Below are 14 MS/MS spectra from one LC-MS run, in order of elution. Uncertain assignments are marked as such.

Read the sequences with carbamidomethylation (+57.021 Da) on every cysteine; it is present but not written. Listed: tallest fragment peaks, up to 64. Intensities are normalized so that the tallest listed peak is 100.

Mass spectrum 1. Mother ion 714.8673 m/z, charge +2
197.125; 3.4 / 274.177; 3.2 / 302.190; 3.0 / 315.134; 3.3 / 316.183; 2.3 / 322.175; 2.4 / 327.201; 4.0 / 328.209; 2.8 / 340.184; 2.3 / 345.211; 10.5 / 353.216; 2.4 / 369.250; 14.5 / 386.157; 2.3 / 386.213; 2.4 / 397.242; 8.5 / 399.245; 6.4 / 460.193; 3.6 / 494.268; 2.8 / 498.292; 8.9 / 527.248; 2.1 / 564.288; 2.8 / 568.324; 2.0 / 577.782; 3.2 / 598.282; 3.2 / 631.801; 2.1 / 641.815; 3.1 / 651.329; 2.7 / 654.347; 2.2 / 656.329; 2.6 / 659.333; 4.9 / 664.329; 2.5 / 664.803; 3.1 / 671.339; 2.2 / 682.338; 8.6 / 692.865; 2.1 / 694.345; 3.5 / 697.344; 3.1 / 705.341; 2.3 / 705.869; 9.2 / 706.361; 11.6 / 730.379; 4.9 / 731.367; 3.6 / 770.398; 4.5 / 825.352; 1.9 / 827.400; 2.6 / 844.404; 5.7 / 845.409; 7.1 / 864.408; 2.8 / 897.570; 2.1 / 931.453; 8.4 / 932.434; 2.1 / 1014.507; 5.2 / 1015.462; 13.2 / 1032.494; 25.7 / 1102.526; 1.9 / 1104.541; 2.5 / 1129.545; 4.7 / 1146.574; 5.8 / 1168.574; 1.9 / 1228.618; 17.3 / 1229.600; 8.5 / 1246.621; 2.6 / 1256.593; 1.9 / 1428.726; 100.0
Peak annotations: 316.18: TIT internal | 327.20: y3-H2O | 345.21: y3 | 369.25: a4 | 397.24: b4 | 498.29: b5 | 564.29: y11-H2O++ | 659.33: y6 | 682.34: b7-NH3 | 705.87: p-H2O++ | 706.36: p-NH3++ | 730.38: y7 | 770.40: b8 | 827.40: y8-NH3 | 844.40: y8 | 931.45: y9 | 1015.46: y10-NH3 | 1032.49: y10 | 1228.62: y12-H2O | 1229.60: y12-NH3 | 1246.62: y12 | 1428.73: p
Assignment: T(-h2o)VTITSNAEGQPTK
Confidence in the match: 45%
Also possible: TVT(-h2o)ITSNAEGQPTK (40%)
Same sequence; the site is what is uncertain.

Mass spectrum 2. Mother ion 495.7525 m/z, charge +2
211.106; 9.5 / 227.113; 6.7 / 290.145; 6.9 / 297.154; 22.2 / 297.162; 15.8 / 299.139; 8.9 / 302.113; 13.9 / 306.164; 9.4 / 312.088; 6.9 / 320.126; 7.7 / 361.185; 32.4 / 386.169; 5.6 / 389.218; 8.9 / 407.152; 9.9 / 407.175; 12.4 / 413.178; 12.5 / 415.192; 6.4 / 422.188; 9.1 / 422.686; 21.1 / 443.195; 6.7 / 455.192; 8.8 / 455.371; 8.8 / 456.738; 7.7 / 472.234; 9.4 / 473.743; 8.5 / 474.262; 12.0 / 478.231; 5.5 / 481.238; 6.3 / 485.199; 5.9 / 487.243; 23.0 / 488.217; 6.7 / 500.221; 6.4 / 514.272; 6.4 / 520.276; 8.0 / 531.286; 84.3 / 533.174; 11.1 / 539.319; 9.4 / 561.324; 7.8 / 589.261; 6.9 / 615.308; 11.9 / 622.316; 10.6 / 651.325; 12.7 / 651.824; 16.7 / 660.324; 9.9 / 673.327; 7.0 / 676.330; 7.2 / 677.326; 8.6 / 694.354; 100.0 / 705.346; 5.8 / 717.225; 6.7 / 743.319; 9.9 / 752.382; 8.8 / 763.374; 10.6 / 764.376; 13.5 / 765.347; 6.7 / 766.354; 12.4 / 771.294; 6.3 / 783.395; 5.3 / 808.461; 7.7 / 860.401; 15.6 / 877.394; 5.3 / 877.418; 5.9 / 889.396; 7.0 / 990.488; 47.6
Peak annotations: 211.11: b2-NH3 | 290.15: y2 | 297.15: b3 | 361.19: y3 | 443.20: b4-NH3 | 474.26: y4 | 487.24: p-NH3++ | 500.22: b5-NH3 | 531.29: y5 | 676.33: y6-H2O | 677.33: y6-NH3 | 694.35: y6 | 763.37: y7 | 860.40: y8-NH3 | 877.42: y8
Assignment: LNS(-h2o)YGIADR
Confidence in the match: 90%
Also possible: none in contention

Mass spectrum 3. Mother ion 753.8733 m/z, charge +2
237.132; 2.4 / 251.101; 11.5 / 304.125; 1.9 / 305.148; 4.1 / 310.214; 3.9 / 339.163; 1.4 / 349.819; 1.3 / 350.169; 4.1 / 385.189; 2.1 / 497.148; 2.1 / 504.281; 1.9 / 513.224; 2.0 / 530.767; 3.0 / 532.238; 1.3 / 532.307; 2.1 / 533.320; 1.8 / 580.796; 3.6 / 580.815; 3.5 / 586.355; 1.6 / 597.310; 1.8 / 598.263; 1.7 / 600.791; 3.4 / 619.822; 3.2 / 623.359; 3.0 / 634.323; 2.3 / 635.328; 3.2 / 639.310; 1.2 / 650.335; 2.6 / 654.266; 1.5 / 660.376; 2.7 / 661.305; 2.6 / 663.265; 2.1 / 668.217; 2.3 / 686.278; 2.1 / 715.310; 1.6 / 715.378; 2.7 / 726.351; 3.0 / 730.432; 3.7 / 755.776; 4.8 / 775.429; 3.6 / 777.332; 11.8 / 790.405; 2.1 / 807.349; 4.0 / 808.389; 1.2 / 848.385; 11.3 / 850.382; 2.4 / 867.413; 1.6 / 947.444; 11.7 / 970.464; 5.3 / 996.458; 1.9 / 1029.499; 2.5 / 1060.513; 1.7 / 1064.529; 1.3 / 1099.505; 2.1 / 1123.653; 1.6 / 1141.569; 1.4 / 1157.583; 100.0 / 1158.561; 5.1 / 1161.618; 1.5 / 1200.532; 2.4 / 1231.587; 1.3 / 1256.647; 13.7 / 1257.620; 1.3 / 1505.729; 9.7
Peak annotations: 251.10: b2 | 310.21: VPL internal | 350.17: b3 | 530.77: y10++ | 619.82: y12-H2O++ | 777.33: y7 | 848.39: y8 | 947.44: y9 | 1029.50: b10-NH3 | 1060.51: y10 | 1157.58: y11 | 1256.65: y12
Assignment: SYVPLVANDSAENK
Confidence in the match: 90%
Also possible: none in contention

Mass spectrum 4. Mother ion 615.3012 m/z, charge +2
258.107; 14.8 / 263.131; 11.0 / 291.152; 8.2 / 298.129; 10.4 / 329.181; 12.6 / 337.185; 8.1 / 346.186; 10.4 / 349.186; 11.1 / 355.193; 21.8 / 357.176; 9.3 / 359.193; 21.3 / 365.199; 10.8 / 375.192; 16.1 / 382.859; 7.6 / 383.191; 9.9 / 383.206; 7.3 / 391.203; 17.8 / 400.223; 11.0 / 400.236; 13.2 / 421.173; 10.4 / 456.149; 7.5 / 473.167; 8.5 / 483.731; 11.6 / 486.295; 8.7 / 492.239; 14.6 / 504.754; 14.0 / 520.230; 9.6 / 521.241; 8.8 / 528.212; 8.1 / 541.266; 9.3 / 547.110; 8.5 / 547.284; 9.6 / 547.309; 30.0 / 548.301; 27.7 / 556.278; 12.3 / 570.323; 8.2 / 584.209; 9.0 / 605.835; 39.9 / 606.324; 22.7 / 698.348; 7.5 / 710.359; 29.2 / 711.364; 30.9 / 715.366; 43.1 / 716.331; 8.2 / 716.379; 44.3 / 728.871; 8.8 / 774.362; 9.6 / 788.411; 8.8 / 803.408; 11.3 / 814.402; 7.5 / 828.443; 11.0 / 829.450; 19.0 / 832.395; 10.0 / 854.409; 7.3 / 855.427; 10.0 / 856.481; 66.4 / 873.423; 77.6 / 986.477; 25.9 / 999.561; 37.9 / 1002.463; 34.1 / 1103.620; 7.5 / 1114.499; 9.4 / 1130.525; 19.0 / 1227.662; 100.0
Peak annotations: 258.11: GAE internal | 329.18: a4 | 357.18: b4 | 383.21: y3-NH3 | 400.24: y3 | 421.17: GAEY internal | 520.23: b5 | 547.31: y4 | 710.36: y5 | 873.42: y6 | 986.48: b8 | 1002.46: y7 | 1130.53: y9
Assignment: VGAEYYFRPQ
Confidence in the match: 99%
Also possible: none in contention

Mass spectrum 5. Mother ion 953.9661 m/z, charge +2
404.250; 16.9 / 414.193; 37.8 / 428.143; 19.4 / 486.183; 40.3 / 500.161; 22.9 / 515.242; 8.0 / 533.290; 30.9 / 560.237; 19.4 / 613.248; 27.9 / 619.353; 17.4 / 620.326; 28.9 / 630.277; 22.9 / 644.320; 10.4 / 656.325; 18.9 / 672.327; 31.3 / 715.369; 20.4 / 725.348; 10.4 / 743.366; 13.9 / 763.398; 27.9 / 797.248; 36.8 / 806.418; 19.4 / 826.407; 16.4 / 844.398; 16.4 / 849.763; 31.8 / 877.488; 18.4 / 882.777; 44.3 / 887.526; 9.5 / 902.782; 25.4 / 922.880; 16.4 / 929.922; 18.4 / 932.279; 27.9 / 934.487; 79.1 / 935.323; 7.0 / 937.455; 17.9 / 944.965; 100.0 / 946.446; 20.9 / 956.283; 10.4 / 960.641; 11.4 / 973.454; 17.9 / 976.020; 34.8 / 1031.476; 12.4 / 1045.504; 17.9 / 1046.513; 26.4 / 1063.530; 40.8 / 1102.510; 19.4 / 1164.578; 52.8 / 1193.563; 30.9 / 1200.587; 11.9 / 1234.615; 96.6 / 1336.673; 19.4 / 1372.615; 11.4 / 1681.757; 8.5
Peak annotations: 404.25: y4 | 533.29: y5 | 620.33: y6 | 672.33: b6 | 715.37: a7 | 725.35: b7-H2O | 743.37: b7 | 806.42: y8 | 826.41: b8-H2O | 844.40: b8 | 934.49: y10 | 944.97: p-H2O++ | 973.45: b9 | 1045.50: y11-H2O | 1046.51: y11-NH3 | 1063.53: y11 | 1164.58: y12 | 1200.59: b12 | 1336.67: y14
Assignment: ILDDNTATEGAVSSQ(deam)LSGK
Confidence in the match: 98%
Also possible: none in contention

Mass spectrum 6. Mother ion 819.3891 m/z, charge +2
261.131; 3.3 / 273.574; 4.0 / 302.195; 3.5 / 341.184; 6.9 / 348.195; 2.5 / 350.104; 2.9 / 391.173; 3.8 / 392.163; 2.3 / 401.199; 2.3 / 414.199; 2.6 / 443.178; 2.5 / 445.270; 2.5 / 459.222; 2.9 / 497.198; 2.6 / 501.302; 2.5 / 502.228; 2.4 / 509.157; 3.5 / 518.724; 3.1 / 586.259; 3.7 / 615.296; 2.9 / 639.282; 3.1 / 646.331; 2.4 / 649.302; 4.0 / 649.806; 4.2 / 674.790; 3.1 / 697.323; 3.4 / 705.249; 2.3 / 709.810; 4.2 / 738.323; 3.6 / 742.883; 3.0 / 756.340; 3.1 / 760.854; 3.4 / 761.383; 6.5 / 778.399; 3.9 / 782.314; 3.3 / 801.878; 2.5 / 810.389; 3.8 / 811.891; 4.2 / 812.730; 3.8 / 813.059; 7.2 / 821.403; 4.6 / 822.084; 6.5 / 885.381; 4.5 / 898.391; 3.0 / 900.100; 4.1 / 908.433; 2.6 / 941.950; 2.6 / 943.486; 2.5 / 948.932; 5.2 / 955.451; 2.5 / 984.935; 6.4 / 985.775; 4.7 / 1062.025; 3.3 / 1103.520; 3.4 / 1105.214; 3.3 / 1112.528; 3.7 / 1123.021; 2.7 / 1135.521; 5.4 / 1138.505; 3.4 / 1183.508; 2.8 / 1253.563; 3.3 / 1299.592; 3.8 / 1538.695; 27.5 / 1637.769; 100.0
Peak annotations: 341.18: b4 | 646.33: y5 | 649.30: y10++ | 649.81: y10++ isotope | 760.85: y13-H2O++ | 761.38: y6 | 810.39: p-H2O++ | 908.43: y7 | 1183.51: y9-NH3 | 1538.70: y13 | 1637.77: p
Assignment: VPGSPYEFN(deam)QELEK
Confidence in the match: 25%
Also possible: none in contention

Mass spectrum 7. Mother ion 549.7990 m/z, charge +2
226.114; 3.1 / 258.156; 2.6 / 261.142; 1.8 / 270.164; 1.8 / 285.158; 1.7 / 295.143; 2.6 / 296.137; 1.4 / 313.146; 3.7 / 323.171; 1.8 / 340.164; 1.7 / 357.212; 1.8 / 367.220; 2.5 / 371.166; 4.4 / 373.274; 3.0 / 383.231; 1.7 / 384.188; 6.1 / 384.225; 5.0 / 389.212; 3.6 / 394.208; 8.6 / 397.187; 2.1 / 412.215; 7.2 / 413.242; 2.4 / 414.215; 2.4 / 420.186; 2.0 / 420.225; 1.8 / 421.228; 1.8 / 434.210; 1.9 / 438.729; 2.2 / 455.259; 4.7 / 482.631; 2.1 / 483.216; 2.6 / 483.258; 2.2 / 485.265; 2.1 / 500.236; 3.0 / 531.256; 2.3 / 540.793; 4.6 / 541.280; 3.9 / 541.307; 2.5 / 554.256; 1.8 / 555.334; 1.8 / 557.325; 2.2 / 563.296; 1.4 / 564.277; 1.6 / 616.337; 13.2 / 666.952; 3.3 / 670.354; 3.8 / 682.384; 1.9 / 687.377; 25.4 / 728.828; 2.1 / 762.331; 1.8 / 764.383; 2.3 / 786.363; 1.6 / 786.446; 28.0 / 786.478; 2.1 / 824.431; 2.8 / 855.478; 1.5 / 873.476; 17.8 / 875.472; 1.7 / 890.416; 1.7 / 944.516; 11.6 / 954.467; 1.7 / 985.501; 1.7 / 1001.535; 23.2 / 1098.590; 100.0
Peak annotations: 226.11: b3 | 295.14: b4-H2O | 313.15: b4 | 357.21: SVAV internal | 371.17: QGGQ internal | 384.23: a5 | 389.21: y4 | 394.21: b5-H2O | 412.22: b5 | 455.26: a6 | 483.26: b6 | 500.24: y5-NH3 | 540.79: p-H2O++ | 541.28: p-NH3++ | 616.34: y6 | 670.35: y7-NH3 | 687.38: y7 | 786.45: y8 | 824.43: b10 | 855.48: y9-H2O | 873.48: y9 | 944.52: y10 | 1001.54: y11 | 1098.59: p
Assignment: PGASVAVQGGQK
Confidence in the match: 99%
Also possible: none in contention

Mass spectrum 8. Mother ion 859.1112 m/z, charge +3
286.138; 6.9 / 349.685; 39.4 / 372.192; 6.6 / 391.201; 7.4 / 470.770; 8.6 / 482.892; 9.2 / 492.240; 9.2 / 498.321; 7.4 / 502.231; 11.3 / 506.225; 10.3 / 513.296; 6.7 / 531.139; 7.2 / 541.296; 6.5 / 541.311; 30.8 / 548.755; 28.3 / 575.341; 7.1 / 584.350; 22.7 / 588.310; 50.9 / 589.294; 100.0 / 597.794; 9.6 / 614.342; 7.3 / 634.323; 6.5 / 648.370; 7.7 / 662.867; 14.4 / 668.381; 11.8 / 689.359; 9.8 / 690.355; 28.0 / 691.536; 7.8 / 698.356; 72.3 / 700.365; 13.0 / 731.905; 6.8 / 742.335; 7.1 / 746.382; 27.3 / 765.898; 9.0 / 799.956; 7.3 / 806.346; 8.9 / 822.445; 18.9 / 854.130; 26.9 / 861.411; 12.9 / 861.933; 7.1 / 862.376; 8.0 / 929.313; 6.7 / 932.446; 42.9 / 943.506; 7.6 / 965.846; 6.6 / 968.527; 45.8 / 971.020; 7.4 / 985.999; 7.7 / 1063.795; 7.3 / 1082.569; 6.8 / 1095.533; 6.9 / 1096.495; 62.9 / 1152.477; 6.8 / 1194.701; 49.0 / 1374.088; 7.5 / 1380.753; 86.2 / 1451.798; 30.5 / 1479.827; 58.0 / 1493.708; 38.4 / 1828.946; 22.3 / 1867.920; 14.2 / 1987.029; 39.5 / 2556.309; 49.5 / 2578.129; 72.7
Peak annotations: 286.14: EGV internal | 372.19: b3 | 391.20: GVYA internal | 541.31: b11++ | 584.35: b5 | 588.31: y5 | 597.79: y11++ | 689.36: y6 | 731.91: b15-NH3++ | 746.38: y7 | 861.41: y8 | 932.45: y9 | 943.51: b19++ | 968.53: b10 | 1194.70: b12 | 1380.75: b14 | 1479.83: b15 | 1493.71: y14 | 1828.95: b18 | 1987.03: b20
Assignment: RNTLVNGGGVILEGVYADGTPNTTR as its M+1 isotope
Confidence in the match: 35%
Also possible: none in contention

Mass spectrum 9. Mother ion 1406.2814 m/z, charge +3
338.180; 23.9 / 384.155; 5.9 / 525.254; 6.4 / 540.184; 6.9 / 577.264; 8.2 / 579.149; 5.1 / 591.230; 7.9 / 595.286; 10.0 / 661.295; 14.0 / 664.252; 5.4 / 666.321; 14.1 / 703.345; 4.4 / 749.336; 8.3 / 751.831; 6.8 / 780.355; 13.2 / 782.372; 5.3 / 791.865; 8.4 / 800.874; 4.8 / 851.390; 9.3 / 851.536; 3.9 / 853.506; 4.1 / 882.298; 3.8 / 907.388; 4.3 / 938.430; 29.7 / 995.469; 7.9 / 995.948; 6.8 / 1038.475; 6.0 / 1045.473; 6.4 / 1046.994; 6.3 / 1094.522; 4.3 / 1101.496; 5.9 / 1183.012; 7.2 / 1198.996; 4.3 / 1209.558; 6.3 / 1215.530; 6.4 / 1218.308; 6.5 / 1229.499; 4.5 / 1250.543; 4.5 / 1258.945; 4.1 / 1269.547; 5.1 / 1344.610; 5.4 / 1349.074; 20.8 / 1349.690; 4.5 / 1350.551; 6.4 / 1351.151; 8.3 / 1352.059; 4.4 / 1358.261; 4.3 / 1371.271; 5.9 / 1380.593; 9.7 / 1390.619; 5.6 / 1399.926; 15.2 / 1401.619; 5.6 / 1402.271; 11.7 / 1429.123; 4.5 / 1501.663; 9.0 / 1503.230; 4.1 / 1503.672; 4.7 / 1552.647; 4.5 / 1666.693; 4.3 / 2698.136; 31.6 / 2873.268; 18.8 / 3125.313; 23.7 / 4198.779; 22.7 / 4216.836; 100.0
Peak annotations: 338.18: y2 | 577.26: y5-H2O | 595.29: y5 | 661.30: b7 | 666.32: y6 | 780.36: y7 | 791.87: y16-H2O++ | 800.87: y16++ | 851.39: y8 | 938.43: y9 | 1045.47: y20++ | 1101.50: y10 | 1215.53: y11 | 1269.55: y12-NH3 | 1350.55: b13-NH3 | 1501.66: y15 | 1552.65: b15 | 2698.14: b25-H2O | 3125.31: y29
Assignment: LTGGCTAFANVN(deam)CANEATNCTWTTVGTGANYSANAAGEYR
Confidence in the match: 25%
Also possible: LTGGCTAFAN(deam)VNCANEATNCTWTTVGTGANYSANAAGEYR (25%); LTGGCTAFANVNCAN(deam)EATNCTWTTVGTGANYSANAAGEYR (15%); LTGGCTAFANVNCANEATNCTWTTVGTGANYSANAAGEYR as its M+1 isotope (15%)

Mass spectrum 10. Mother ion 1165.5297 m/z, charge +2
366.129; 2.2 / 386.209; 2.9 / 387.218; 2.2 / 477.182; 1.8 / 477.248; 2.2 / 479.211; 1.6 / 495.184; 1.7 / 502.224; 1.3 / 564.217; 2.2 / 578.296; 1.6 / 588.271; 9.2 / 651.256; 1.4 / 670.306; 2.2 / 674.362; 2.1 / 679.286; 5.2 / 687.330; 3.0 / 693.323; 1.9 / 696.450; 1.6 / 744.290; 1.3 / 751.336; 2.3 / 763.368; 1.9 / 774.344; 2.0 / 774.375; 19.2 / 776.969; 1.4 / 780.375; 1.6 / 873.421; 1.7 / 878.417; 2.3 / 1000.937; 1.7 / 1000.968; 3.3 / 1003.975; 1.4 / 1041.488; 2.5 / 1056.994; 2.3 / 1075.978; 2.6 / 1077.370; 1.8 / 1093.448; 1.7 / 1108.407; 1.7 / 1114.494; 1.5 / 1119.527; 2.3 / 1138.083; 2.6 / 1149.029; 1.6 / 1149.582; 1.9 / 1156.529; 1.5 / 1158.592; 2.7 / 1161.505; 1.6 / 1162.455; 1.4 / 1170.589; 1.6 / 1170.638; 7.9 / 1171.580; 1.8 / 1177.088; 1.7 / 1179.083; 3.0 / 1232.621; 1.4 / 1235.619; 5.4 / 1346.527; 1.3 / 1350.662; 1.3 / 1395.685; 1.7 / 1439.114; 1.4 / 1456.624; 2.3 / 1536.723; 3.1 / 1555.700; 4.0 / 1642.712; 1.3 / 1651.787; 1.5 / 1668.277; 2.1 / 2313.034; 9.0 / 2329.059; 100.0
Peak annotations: 386.21: y3 | 588.27: y5 | 670.31: y6-NH3 | 679.29: b5 | 687.33: y6 | 774.38: y7 | 1093.45: b8 | 1149.58: y10 | 1156.53: p-NH3++ | 1162.46: b9-H2O | 1350.66: y12 | 1456.62: b11 | 1536.72: y13 | 1555.70: b12 | 1642.71: b13 | 2329.06: p
Assignment: SNQYWNWNSYLVSVSDNPR as its M+1 isotope
Confidence in the match: 90%
Also possible: none in contention

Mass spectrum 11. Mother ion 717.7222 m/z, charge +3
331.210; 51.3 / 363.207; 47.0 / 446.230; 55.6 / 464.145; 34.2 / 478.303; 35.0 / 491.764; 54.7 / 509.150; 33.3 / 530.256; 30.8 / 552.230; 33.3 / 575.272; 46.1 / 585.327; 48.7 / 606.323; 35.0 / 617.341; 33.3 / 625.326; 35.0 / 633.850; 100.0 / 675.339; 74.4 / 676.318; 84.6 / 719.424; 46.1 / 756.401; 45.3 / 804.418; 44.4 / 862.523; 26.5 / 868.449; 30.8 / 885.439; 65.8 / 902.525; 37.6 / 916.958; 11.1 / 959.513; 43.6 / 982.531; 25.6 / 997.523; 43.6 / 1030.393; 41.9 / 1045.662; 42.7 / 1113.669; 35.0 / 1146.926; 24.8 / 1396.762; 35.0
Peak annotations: 331.21: y3 | 446.23: y4 | 530.26: b5 | 575.27: y5 | 585.33: y11++ | 625.33: b6-H2O | 633.85: y12++ | 676.32: y6 | 756.40: b7 | 885.44: b8 | 959.51: y9
Assignment: ITEADLIEPPIGIITEN(deam)GVR
Confidence in the match: 70%
Also possible: ITEADLIEPPIGLITEN(deam)GVR (20%)
The I/L forms fit the peaks equally well.

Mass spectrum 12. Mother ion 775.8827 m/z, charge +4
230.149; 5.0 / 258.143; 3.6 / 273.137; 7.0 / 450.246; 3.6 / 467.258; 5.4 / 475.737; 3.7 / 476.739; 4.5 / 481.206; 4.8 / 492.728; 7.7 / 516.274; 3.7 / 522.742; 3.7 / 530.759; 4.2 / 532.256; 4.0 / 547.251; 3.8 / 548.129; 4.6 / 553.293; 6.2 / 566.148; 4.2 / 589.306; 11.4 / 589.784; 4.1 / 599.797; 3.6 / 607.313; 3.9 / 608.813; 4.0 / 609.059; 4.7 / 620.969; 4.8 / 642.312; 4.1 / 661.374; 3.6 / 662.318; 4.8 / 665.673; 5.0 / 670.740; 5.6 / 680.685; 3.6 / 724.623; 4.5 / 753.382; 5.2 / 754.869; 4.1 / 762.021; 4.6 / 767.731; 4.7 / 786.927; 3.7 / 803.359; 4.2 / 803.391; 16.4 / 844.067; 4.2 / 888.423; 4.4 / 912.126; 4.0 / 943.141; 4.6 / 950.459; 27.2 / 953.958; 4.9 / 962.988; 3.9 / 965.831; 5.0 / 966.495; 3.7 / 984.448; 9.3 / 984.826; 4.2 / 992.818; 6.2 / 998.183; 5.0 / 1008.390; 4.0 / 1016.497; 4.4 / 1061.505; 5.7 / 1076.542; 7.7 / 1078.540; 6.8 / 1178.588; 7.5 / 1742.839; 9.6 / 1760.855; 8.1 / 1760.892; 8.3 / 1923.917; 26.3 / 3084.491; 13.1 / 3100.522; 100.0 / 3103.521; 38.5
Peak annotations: -
Assignment: unidentified

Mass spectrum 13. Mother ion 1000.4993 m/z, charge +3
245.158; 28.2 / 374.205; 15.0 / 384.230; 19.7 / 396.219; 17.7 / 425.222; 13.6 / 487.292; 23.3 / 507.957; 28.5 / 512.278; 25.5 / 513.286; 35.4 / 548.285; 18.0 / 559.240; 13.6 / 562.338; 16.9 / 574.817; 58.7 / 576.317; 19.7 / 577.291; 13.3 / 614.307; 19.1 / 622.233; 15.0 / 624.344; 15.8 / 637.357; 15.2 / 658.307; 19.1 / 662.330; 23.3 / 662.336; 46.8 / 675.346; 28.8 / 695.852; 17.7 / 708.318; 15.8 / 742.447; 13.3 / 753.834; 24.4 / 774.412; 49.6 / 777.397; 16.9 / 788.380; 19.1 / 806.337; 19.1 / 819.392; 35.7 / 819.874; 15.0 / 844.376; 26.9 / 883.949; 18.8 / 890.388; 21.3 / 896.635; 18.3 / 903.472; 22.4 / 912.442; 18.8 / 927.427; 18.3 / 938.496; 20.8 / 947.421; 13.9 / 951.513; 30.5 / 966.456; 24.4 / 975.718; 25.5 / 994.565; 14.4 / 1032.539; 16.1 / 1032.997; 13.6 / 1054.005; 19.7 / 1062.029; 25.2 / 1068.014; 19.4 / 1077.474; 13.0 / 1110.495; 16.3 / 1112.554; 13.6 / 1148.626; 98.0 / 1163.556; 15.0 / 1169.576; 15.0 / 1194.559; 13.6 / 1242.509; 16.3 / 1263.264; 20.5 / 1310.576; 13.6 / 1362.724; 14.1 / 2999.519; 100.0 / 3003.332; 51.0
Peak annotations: 487.29: PLYI internal | 512.28: b6 | 574.82: y10++ | 624.34: y11++ | 658.31: b7-NH3 | 662.34: y6 | 675.35: b7 | 903.47: y16++ | 938.50: y8 | 1062.03: y18++ | 1112.55: y19++ | 1148.63: y10 | 1194.56: b11 | 1362.72: y12
Assignment: AAVQAAYTTMWNSQ(deam)IDVPLYIGSEEIK
Confidence in the match: 40%
Also possible: AAVQAAYTTMWN(deam)SQIDVPLYIGSEEIK (35%); AAVQAAYTTMWNSQIDVPLYIGSEEIK as its M+1 isotope (5%)

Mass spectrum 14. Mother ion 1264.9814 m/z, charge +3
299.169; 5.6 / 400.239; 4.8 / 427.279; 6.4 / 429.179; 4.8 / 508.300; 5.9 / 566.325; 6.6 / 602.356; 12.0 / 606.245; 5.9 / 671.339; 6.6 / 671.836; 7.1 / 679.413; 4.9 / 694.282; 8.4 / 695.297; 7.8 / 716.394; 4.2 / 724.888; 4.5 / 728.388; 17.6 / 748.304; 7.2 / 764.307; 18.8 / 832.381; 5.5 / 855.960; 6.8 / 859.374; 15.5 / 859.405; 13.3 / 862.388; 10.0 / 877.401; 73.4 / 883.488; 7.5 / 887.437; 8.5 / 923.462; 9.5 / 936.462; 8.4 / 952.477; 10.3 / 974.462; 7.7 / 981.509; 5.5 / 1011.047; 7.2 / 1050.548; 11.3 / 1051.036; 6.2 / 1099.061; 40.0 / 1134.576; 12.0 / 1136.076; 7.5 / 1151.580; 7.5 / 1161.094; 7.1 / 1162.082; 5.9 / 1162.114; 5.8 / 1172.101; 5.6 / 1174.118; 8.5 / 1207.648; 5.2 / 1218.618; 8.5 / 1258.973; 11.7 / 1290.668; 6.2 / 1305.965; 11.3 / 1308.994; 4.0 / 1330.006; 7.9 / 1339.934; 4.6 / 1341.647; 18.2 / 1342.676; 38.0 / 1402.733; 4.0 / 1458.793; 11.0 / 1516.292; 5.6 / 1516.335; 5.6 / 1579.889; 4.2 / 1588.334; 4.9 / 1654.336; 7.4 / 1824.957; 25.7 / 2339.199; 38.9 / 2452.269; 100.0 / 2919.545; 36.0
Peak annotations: -
Assignment: no confident match

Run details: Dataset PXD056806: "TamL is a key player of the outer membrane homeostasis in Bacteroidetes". Sample origin: Flavobacterium johnsoniae. Sample details: medium: CYE medium. Protein cleavage by trypsin. MS used: timsTOF Pro.